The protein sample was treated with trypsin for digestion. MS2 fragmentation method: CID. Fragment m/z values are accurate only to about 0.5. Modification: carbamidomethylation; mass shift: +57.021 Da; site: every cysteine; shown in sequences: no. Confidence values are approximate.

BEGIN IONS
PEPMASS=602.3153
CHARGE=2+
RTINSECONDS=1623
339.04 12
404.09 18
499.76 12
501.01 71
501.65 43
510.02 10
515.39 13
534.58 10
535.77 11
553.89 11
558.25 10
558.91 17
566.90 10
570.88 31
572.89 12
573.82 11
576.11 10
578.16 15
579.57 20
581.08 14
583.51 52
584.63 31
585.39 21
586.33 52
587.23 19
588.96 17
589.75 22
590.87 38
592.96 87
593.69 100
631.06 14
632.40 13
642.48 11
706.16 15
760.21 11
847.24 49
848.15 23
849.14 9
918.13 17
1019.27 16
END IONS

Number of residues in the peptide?
Residues: 12.

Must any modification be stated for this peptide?
Modifications to report: none.

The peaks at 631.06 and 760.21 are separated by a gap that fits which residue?
With a residue mass of 129.04, glutamate (E) matches the gap of 129.15.

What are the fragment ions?
404.09 = y4 | 631.06 = y6 +NL | 760.21 = y7 +E | 847.24 = y8 +S | 918.13 = y9 +A | 1019.27 = y10 +T | 510.02 = y10++ | 558.91 = y11++ +P | 572.89 = b6 | 339.04 = b4-H2O | 592.96 = precursor-H2O++ | 848.15 = y8 13C

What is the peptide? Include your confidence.
1. SPTASENLSAVK	near certain, 99%

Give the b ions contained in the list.
b6.

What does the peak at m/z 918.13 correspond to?
The signal at m/z 918.13 corresponds to y9, namely the last 9 residues (ASENLSAVK), charge 1+.

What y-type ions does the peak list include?
y4, y6, y7, y8, y9, y10 and y11.